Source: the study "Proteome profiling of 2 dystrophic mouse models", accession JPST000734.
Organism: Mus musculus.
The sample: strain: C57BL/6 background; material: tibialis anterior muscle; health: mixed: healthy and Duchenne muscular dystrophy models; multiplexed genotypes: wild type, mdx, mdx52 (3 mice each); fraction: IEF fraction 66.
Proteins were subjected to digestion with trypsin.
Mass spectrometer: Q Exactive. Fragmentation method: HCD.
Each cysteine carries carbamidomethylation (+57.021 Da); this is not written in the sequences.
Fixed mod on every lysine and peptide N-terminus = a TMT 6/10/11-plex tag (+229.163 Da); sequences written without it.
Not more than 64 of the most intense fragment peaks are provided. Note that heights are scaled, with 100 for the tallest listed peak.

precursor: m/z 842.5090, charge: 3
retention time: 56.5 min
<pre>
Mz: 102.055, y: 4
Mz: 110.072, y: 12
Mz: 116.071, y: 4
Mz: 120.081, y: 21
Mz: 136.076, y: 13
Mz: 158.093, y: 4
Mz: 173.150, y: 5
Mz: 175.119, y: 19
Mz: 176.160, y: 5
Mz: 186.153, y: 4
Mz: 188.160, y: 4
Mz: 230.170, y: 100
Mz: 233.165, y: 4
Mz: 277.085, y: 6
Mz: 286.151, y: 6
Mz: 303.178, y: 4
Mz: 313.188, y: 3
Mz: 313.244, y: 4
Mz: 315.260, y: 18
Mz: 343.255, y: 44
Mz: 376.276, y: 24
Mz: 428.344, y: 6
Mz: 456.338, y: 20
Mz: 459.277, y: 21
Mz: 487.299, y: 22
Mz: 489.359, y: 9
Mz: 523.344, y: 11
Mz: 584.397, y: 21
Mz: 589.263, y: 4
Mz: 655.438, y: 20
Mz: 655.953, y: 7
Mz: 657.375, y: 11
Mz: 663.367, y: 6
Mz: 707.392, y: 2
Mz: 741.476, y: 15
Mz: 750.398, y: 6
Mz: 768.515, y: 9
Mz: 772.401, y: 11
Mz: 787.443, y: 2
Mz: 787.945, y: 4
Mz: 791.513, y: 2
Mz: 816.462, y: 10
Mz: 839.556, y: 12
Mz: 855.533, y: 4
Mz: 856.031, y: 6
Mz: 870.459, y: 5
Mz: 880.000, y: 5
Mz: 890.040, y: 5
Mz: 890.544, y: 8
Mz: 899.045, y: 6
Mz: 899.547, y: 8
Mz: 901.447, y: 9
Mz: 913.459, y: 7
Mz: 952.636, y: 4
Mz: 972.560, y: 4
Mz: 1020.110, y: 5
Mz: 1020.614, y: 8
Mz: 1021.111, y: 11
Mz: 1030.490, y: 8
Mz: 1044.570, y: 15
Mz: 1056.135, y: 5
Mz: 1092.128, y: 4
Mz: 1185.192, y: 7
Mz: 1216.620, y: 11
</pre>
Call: LIQALALKGDVESIEAIQR [near certain, 99%]
Mods: only the fixed ones
Molecular formula: C107[13C]8H199N27[15N]2O33
Mass error: +2.3 ppm
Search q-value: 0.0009
Source protein: Leucine-rich PPR motif-containing protein, mitochondrial (Lrpprc, Q6PB66)
Taxon: Mus musculus
Neutral mass: 2524.505 Da
Annotation:
mz,ion
102.055,imm(E)
158.093,y1-17
175.119,y1
230.170,intact tag
286.151,y2-17
303.178,y2
313.188,int(IQA)
315.260,a1
343.255,b1
428.344,a2
456.338,b2
487.299,y4
584.397,b3
655.438,b4
741.476,b10(2+)
768.515,b5
787.443,y12(2+)
787.945,y12(2+) isotope
816.462,y7
839.556,b6
855.533,b12(2+)
856.031,b12(2+) isotope
890.040,b13-18(2+)
890.544,b13-18(2+) isotope
899.045,b13(2+)
899.547,b13(2+) isotope
952.636,b7
1020.110,b15(2+)
1020.614,b15(2+) isotope
1021.111,b15(2+) 2nd isotope
1044.570,y9
1092.128,y18(2+)
1216.620,y11